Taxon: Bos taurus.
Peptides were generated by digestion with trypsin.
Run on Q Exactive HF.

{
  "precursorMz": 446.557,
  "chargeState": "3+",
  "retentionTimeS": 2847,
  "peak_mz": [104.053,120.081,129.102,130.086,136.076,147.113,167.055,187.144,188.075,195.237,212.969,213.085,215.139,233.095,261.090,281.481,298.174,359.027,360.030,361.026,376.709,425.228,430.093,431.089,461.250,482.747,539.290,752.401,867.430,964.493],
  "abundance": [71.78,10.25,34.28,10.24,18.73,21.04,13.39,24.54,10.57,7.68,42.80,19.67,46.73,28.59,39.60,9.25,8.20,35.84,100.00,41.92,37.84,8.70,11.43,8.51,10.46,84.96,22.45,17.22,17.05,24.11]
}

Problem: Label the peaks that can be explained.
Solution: 147.11 y(1) +K, 461.25 y(3) +QW, 752.40 y(5) +YK, 376.71 y(5)^2, 867.43 y(6) +D, 964.49 y(7) +P, 482.75 y(7)^2, 539.29 y(8)^2 +L, 261.09 b(2) +ME, 129.10 y(1)-H2O, 130.09 y(1)-NH3, 233.10 a(2), 213.09 int(PD), 104.05 imm M, 136.08 imm Y

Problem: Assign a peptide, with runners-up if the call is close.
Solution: MELPDYKQWK, 0.99